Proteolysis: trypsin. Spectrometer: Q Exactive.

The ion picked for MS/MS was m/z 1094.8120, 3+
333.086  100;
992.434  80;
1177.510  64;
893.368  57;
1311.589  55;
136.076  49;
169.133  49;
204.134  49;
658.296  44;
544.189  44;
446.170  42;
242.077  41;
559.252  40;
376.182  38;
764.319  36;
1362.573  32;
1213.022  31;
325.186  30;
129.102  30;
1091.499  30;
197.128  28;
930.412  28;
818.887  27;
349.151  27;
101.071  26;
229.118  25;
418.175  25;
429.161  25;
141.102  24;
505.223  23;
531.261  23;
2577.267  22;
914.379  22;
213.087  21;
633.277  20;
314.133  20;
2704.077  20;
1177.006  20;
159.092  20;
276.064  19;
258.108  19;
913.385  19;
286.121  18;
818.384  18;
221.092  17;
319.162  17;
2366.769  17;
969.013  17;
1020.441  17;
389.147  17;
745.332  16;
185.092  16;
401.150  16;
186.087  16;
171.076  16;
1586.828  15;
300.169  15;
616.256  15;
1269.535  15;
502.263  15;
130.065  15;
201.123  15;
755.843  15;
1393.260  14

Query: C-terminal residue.
K, that is, lysine.

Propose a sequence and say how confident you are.
GC(cam)DLIWNAPDTDDSSPVQGYVVEMQEGDGK
Probability correct: 99%

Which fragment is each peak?
imm(Q): 101.07
y1-18: 129.10
imm(Y): 136.08
imm(W): 159.09
PV-28 internal: 169.13
SP internal: 185.09
NA internal: 186.09
PV internal: 197.13
DL-28 internal: 201.12
y2: 204.13
PD internal: 213.09
GY internal: 221.09
DL internal: 229.12
QE internal: 258.11
C(cam)D internal: 276.06
IW internal: 300.17
PDT internal: 314.13
y3: 319.16
PVQ internal: 325.19
b3: 333.09
QGY internal: 349.15
y4: 376.18
C(cam)DL internal: 389.15
a4: 418.18
PDTD internal: 429.16
b4: 446.17
y5: 505.22
a5: 531.26
PDTDD internal: 544.19
b5: 559.25
y6-17: 616.26
y6: 633.28
b6: 745.33
y7: 764.32
y15^2+: 818.38
y15^2+ isotope: 818.89
y8: 893.37
b8-17: 913.39
b8: 930.41
y9: 992.43
y19^2+: 1020.44
y10: 1091.50
y22^2+: 1177.01
y24^2+: 1269.54
y12: 1311.59
y25^2+: 1362.57

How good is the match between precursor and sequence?
Calc. m/z 1094.8116, error +0.4 ppm.

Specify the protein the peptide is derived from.
non-specific serine/threonine protein kinase (bma-unc-22, A0A0K0JSP5), residues 1209 to 1238.

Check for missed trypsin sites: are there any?
Zero missed sites.